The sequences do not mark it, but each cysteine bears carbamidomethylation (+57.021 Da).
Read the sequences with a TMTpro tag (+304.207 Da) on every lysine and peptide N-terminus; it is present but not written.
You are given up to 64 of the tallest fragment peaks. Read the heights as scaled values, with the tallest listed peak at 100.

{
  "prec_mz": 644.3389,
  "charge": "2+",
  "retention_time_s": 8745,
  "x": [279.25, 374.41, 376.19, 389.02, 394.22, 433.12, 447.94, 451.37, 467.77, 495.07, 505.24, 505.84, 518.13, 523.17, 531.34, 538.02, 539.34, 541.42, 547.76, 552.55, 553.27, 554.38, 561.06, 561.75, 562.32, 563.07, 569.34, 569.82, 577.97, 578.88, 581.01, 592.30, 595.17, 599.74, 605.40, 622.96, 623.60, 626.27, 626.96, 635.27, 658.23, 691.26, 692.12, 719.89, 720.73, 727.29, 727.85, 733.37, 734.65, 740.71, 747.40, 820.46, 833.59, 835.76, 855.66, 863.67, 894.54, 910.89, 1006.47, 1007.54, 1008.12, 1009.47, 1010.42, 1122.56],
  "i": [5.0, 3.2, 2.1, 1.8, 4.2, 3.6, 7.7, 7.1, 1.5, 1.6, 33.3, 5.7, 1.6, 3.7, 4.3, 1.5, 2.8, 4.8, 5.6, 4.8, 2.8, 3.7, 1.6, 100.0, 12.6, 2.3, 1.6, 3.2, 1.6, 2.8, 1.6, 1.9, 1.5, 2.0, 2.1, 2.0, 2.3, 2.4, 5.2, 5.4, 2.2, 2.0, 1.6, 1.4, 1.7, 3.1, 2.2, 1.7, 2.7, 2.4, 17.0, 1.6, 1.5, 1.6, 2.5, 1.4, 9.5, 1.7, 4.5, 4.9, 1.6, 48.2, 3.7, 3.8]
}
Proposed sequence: QQWFDLF, probability 0.99
Mods: only the fixed ones
Error: +1.0 ppm
Cleavages seen: 6 of 6
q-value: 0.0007
Observed mass: 1286.663 Da
Cleavage: one end was not made by the enzyme
Stretches of unproven order: none
Ions assigned: 1009.47 -> b5, 747.40 -> b3, 894.54 -> b4, 279.25 -> y2, 541.42 -> y4, 394.22 -> y3, 1122.56 -> b6, 523.17 -> y4-H2O, 1010.42 -> b5 isotope, 433.12 -> b1, 727.29 -> y5, 376.19 -> y3-H2O

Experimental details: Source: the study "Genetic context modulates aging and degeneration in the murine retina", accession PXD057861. Organism: Mus musculus. Sample details: material: retina; mixed conditions: nine mouse strains at 4, 12 and 18 months, both sexes, plus pooled carrier channel. Proteins were digested with trypsin. Spectra from Orbitrap Eclipse, fragmentation method CID. Fragments were measured at unit resolution, so match them within 0.5 m/z.